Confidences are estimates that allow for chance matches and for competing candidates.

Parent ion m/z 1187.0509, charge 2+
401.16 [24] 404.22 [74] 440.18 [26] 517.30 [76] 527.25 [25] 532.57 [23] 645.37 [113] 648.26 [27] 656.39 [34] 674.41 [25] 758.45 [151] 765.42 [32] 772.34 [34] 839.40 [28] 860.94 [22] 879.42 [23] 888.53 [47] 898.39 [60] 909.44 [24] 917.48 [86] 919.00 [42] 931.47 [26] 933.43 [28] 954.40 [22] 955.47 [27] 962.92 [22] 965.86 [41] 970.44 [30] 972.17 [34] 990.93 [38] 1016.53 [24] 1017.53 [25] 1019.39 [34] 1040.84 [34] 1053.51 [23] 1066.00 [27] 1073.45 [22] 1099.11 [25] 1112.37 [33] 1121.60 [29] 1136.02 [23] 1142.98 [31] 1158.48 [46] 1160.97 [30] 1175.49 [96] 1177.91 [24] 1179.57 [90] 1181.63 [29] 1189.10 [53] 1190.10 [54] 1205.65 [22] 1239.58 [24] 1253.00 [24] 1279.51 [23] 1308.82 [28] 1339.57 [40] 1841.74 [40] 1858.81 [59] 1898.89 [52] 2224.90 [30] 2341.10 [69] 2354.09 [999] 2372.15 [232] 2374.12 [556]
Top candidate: AEAESWYQTKYEELQITAGR (prob. 90%)
Modifications: none | Elemental formula: C105H157N27O36 | Intensity explained: 12% | Bonds covered: 6 of 19 | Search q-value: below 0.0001 | Species: Homo sapiens | Neutral mass: 2372.087 Da | Residues whose order the peaks leave open: A1-E4, S5-Y11, T17-R20
Fragment matches:
- b4, 401.16
- y4, 404.22
- y5, 517.30
- y6, 645.37
- y7, 758.45
- y9, 1016.53
- b11-H2O, 1339.57

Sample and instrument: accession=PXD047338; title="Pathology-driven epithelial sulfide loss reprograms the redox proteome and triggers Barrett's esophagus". The sample was taken from Homo sapiens. Conditions of this sample: material: esophageal biopsy. The digest was prepared with trypsin. Spectra from timsTOF Pro 2.